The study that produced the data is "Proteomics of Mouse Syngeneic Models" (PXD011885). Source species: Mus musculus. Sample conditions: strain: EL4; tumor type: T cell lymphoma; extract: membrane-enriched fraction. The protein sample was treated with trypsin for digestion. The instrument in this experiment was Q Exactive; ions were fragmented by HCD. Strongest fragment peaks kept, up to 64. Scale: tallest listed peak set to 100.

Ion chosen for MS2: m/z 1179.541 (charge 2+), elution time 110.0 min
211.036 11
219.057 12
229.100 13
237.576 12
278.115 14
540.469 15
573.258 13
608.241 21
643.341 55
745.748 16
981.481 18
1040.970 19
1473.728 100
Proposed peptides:
1. YNPMYSEPVDQDYLPEELR [0.60]
2. none of these [0.40]
Measured neutral mass: 2357.067 Da
Peak assignments: 229.100 [internal PM], 278.115 [b2], 608.241 [internal PMYSE], 643.341 [y5], 1040.970 [y17(2+)], 1473.728 [y12]